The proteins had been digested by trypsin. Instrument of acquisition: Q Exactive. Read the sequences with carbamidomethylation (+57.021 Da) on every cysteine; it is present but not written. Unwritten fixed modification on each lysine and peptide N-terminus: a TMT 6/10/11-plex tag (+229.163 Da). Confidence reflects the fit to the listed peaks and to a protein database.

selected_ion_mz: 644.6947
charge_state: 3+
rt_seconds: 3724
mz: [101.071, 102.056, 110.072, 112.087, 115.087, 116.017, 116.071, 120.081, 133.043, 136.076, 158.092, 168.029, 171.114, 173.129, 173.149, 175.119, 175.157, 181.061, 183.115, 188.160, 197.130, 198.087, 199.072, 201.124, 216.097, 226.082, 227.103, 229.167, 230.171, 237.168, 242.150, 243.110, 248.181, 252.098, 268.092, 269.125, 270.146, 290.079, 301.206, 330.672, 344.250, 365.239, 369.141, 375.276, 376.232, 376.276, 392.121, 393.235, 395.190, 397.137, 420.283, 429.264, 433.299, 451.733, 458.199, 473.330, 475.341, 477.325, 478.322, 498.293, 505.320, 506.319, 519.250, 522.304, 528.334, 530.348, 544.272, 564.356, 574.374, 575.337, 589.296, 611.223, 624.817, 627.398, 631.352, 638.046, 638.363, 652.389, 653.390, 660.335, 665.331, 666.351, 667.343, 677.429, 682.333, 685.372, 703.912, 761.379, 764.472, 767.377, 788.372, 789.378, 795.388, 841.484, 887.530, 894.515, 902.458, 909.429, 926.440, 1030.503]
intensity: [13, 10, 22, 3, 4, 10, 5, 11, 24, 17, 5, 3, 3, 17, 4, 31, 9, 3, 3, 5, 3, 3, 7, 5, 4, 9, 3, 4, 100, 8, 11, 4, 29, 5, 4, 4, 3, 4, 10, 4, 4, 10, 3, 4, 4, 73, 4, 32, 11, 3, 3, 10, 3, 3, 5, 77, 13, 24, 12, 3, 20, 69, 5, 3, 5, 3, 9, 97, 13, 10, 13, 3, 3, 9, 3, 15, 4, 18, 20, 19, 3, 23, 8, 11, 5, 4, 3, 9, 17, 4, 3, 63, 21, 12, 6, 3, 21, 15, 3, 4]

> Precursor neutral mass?
(m/z − 1.00728) × 3 = 1931.062 Da.

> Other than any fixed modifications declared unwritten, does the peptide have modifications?
Negative.

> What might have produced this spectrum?
1. AQCAELQGTVATPK | near certain

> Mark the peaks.
y1 376.276, y2 473.330, y2++ 237.168, y3 574.374, b1 301.206, b2 429.264, b3 589.296, b4 660.335, b5 789.378, b6 902.458, b7 1030.503, y4-H2O 627.398, a5 761.379, int(ATP) 270.146, immonium Q 101.071, immonium E 102.056, immonium C(cam) 133.043, intact tag 230.171

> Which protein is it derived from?
C-type lectin domain-containing protein (MBL2, A0ABI7Z8N3), residues 148 to 161.

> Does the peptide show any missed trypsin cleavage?
Count: 0.

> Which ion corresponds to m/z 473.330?
The ion at m/z 473.330 is y2, corresponding to the last 2 residues (PK), charge 1+.